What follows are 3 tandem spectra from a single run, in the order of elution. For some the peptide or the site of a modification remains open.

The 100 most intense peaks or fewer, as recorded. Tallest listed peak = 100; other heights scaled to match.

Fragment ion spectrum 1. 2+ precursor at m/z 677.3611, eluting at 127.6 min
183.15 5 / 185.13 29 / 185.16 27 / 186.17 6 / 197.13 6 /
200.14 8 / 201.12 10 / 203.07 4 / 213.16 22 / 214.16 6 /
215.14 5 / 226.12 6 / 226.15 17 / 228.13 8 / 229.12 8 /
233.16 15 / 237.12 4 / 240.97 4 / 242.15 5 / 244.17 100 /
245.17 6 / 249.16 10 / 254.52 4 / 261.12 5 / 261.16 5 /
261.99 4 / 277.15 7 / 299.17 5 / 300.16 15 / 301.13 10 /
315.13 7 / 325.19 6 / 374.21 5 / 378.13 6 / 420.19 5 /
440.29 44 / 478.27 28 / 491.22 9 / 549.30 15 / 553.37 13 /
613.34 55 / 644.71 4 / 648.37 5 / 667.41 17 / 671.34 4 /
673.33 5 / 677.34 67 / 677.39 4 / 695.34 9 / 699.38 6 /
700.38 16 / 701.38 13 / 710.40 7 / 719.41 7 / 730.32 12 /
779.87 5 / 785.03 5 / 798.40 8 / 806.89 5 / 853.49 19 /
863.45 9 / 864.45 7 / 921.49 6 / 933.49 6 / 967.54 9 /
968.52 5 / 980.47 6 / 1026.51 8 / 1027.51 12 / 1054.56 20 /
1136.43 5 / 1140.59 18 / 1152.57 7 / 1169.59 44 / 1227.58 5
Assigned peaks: [(244.17, "y2"), (440.29, "y4"), (553.37, "y5"), (667.41, "y6"), (853.49, "y7"), (967.54, "y8"), (1054.56, "y9"), (1169.59, "y10"), (185.13, "b2"), (300.16, "b3"), (226.15, "y2-H2O"), (1152.57, "y10-NH3"), (325.19, "internal NLP"), (245.17, "y2 M+1")]
Peptide matches:
  ALDSNWNLPVPK (0.99)
Monoisotopic mass: 1352.7089 Da; From protein: L,D-TPase catalytic domain-containing protein (CT1862, Q8KBC7); Species: Chlorobaculum tepidum

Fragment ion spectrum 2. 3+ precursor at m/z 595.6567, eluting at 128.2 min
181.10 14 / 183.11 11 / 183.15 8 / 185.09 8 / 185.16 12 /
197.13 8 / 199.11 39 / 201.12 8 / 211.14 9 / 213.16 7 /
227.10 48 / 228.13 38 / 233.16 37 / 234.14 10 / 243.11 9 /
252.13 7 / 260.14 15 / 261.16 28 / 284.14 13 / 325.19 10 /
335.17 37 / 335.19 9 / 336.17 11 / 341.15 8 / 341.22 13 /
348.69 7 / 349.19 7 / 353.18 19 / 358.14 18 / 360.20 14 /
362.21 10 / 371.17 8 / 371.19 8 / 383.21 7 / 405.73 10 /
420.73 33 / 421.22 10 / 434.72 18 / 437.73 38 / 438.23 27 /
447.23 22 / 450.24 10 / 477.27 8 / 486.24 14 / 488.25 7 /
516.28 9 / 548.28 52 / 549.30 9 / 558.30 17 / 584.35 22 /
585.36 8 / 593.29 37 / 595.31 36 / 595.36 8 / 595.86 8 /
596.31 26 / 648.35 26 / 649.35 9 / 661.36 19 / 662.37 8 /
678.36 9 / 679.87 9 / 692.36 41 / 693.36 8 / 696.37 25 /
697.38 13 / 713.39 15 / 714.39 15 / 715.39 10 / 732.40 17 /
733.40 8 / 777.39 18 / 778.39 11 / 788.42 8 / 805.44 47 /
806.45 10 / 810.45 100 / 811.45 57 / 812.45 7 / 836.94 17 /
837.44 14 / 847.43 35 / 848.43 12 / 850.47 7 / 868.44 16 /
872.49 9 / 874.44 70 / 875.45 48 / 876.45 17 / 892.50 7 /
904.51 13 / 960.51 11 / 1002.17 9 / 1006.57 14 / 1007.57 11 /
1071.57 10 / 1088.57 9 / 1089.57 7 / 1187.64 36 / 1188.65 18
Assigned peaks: [(360.20, "y3"), (447.23, "y4"), (548.28, "y5"), (661.36, "y6"), (732.40, "y7"), (847.43, "y8"), (960.51, "y9"), (516.28, "y10²⁺"), (1088.57, "y11"), (228.13, "b3"), (341.22, "b4"), (662.37, "y6 M+1"), (733.40, "y7 M+1"), (848.43, "y8 M+1"), (1089.57, "y11 M+1")]
Peptide matches:
  GAVIIN[Deamidated]QGAIDALTSGQR (0.65)
  GAVIINQ[Deamidated]GAIDALTSGQR (0.20)
From protein: Glutamate 5-kinase (proB, Q8KCG4); Species: Chlorobaculum tepidum

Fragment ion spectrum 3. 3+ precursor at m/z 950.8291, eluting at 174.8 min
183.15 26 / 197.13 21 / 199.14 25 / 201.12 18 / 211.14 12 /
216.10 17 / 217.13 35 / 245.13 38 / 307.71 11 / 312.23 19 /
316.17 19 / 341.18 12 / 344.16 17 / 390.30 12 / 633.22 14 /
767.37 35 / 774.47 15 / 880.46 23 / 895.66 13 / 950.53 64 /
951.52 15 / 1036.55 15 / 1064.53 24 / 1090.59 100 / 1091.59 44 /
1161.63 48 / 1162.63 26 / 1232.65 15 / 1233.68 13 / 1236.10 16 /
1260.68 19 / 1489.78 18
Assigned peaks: [(767.37, "y7"), (880.46, "y8"), (1090.59, "y10"), (1161.63, "y11"), (1064.53, "b10"), (341.18, "internal GSPV"), (1091.59, "y10 M+1"), (1162.63, "y11 M+1")]
Peptide matches:
  GYRLESLTGSPVAEEVAPLLATESFGR picked at isotope +1 (0.60)

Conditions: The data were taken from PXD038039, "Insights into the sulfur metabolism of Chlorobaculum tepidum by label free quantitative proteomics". Taxonomy: Chlorobaculum tepidum TLS. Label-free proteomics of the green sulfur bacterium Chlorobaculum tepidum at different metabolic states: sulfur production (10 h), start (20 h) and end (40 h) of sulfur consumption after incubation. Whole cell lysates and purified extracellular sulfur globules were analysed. Experimental condition: material: whole cell lysate; time: 40 hours post incubation. The peptides result from digestion with trypsin. Which fragmentation method? HCD.